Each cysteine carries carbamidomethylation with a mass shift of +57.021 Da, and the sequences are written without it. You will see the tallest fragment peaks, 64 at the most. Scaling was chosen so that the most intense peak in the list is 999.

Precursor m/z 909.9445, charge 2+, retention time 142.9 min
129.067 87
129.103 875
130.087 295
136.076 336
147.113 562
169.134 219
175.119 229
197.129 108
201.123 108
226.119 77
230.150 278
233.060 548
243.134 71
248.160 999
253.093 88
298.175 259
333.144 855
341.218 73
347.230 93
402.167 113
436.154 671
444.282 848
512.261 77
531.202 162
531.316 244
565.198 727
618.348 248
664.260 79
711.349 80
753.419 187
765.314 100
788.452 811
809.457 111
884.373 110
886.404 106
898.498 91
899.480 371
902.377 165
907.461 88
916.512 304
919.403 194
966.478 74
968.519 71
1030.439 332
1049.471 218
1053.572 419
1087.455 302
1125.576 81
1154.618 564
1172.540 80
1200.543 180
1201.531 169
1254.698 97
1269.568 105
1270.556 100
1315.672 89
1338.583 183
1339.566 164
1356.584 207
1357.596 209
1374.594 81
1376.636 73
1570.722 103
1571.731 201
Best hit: (ac)-YACEVTHQGLSSPVTK (confident, 99%)
PTMs: acetylation on the N-terminus
Calculated monoisotopic mass: 1817.8618 Da
Matched intensity: 54%
Neutral mass: 1817.874 Da
Interpreted peaks: y2 = 248.160, y1-H2O = 129.103, y4 = 444.282, y8 = 788.452, y11 = 1154.618, y1 = 147.113, y10 = 1053.572, y9-NH3 = 899.480, immonium Y = 136.076, y9 = 916.512, y1-NH3 = 130.087, y2-H2O = 230.150, PVT internal = 298.175, y6 = 618.348, y5 = 531.316, PV-CO internal = 169.134, b12-H2O = 1357.596, b14 = 1571.731, b10 = 1201.531, VT internal = 201.123, PV internal = 197.129, b11-H2O = 1270.556, y3 = 347.230, y9-H2O = 898.498

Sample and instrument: The specimen is from Homo sapiens. Conditions of this sample: material: colon mucosa biopsy; clinical group: rheumatoid arthritis, gastrointestinal healthy; method: label-free LC-MS/MS, Q Exactive Plus, positive DDA. Ions fragmented via HCD.